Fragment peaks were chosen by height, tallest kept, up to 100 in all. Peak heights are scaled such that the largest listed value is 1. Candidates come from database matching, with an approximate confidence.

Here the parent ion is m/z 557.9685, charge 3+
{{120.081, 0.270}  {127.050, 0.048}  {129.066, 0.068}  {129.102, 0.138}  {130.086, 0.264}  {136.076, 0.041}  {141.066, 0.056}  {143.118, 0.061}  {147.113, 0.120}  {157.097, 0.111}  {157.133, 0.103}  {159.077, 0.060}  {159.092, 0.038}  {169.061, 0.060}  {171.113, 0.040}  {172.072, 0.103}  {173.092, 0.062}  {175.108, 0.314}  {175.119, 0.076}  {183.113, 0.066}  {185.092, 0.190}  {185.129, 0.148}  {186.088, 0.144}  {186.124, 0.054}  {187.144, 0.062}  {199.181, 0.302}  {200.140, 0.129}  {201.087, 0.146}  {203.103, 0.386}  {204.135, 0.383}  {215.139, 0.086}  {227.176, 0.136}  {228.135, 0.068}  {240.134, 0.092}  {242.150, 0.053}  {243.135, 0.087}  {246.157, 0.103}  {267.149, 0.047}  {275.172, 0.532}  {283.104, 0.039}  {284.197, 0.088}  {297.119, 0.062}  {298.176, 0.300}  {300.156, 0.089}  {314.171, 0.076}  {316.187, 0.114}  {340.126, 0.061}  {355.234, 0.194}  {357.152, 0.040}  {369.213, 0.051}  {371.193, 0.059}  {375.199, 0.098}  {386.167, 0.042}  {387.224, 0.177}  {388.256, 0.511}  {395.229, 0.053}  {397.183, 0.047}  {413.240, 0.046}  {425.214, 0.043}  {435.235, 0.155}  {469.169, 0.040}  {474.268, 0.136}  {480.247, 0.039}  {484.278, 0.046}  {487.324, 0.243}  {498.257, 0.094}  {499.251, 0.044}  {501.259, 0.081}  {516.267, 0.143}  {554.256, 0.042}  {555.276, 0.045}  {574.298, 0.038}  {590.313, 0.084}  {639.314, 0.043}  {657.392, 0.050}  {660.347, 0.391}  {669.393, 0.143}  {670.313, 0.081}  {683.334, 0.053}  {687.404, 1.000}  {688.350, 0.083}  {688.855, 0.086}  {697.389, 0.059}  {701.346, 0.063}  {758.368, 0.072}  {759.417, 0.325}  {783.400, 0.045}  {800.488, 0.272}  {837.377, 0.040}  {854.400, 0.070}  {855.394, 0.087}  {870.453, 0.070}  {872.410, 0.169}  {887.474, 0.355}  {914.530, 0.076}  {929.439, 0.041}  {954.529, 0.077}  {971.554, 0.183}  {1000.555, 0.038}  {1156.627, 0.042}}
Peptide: TTLAEGQGNIEAVLAGK (almost certain, 99%)
Precursor error: -0.1 ppm | Cleavages seen: 13 of 16 | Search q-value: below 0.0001 | Organism: Cupriavidus necator | Order not shown by the fragments: G6-Q7, E11-A12
What each peak is: y1 at 147.113, y2 at 204.135, y3 at 275.172, y4 at 388.256, y5 at 487.324, y7 at 687.404, y8 at 800.488, y9 at 914.530, y10 at 971.554, y12 at 1156.627, b2 at 203.103, b3 at 316.187, b4 at 387.224, b5 at 516.267, b7 at 701.346, b8 at 758.368, b9 at 872.410, y1-18 at 129.102, y1-17 at 130.086, y2-18 at 186.124, y7-18 at 669.393, y10-17 at 954.529, b2-18 at 185.092, b3-18 at 298.176, b4-18 at 369.213, b5-18 at 498.257, b6-18 at 555.276, b7-18 at 683.334, b9-18 at 854.400, a2 at 175.108, int(AG) at 129.066, int(AV-28) at 143.118, int(LA-28) at 157.133, int(AV) at 171.113, int(GN) at 172.072, int(AE-28) at 173.092, int(LA) at 185.129, int(GQ) at 186.088, int(TL-28) at 187.144, int(NI-28) at 200.140, int(AE) at 201.087, int(TL) at 215.139, int(NI) at 228.135, int(LAG) at 242.150, int(IE) at 243.135, int(AVL) at 284.197, int(EAV) at 300.156, int(LAE) at 314.171, int(GQGN) at 357.152, int(LAEG) at 371.193, int(AEGQ) at 386.167, int(IEAV) at 413.240
Probable second peptide in the scan: LLQVWVEAR (2+, m/z 557.32): y1 at 175.119, b2 at 227.176, y2 at 246.157, b3 at 355.234, y3 at 375.199, y4 at 474.268, y5 at 660.347, y6 at 759.417, y7 at 887.474, y8 at 1000.555

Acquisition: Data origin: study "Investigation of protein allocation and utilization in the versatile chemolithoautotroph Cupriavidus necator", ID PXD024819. The analysed material came from Cupriavidus necator H16. Cleaved with trypsin. Peptides were fragmented with HCD and the spectra were recorded on Q Exactive HF.